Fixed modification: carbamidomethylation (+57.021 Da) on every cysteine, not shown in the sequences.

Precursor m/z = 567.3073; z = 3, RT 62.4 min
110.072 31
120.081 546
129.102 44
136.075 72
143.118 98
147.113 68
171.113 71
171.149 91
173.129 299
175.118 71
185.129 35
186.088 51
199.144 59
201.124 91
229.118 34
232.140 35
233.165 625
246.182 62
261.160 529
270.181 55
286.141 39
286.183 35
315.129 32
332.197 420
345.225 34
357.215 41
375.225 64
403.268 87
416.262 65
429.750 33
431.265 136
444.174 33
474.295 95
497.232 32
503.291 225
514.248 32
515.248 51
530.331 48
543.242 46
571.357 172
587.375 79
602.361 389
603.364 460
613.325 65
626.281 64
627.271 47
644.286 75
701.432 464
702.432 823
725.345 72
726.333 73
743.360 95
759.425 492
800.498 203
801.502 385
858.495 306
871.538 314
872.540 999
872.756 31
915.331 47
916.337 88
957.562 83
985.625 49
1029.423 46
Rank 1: SINAEEVVVGDLVEVK (almost certain)
Elemental formula: C74H126N18O27; Calculated monoisotopic mass: 1698.9040 Da; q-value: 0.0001
Matched peaks: 129.10 [y1-H2O], 147.11 [y1], 173.13 [a2], 201.12 [b2], 246.18 [y2], 286.14 [GDL internal], 315.13 [NAE internal], 357.22 [y3-H2O], 375.23 [y3], 429.75 [y8^2], 444.17 [NAEE internal], 474.30 [y4], 497.23 [b5-H2O], 515.25 [b5], 587.38 [y5], 626.28 [b6-H2O], 627.27 [b6-NH3], 644.29 [b6], 725.35 [b7-H2O], 726.33 [b7-NH3], 743.36 [b7], 759.43 [y7], 858.50 [y8], 957.56 [y9]
Apparently also in the isolation window: FLAVVVSALGR [z=2] - 175.12 [y1], 232.14 [y2], 261.16 [b2], 332.20 [b3], 345.23 [y3], 416.26 [y4], 431.27 [b4], 503.29 [y5], 530.33 [b5], 602.36 [y6], 701.43 [y7], 800.50 [y8], 871.54 [y9]

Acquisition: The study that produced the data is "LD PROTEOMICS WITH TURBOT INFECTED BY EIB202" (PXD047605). The analysed material came from Scophthalmus maximus. Recorded for this sample: material: liver lipid droplets; time: 48 hours post-injection; treatment: PBS injection (control). Protein cleavage by trypsin. For these measurements the instrument was Q Exactive HF and fragmentation was done by HCD.